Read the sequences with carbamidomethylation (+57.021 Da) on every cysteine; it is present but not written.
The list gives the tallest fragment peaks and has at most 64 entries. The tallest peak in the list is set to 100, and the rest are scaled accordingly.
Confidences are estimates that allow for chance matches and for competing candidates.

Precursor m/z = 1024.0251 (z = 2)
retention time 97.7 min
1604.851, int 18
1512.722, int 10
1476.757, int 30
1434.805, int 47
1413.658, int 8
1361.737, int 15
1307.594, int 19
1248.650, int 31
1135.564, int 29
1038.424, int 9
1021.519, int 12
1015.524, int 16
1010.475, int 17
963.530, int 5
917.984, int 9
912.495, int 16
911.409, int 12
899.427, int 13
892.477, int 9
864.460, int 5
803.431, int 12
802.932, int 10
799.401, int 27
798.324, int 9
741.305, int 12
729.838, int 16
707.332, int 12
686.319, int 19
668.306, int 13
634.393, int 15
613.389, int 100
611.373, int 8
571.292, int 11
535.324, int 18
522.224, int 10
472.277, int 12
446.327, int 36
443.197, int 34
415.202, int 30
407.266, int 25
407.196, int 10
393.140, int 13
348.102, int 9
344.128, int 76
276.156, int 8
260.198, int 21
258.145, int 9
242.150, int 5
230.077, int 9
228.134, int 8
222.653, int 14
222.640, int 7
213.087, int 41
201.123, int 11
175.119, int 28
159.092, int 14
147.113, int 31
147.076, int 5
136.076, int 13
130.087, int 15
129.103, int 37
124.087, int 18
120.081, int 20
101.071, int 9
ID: PDMVKDIINEEEVQFLK, 99%
Modifications: none
Theoretical neutral mass: 2046.0343 Da
Intensity explained: 56%
Ion assignments:
147.11  y1 +K
260.20  y2 +L
407.27  y3 +F
535.32  y4 +Q
634.39  y5 +V
892.48  y7 +EE
1021.52  y8 +E
1135.56  y9 +N
1248.65  y10 +I
1361.74  y11 +I
1476.76  y12 +D
1604.85  y13 +K
802.93  y13^2+
917.98  y15^2+ +MV
213.09  b2 +PD
344.13  b3 +M
443.20  b4 +V
571.29  b5 +K
686.32  b6 +D
799.40  b7 +I
912.50  b8 +I
1413.66  b12
707.33  b12^2+
1512.72  b13 +V
129.10  y1-H2O
130.09  y1-NH3
668.31  b6-H2O
415.20  a4
228.13  int IN
101.07  immonium Q
120.08  immonium F
803.43  y13^2+ isotope

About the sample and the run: Sample: Homo sapiens. Sample details: material: bladder tissue; method: LC-MS/MS, Q Exactive HF. For these spectra the fragmentation method was HCD.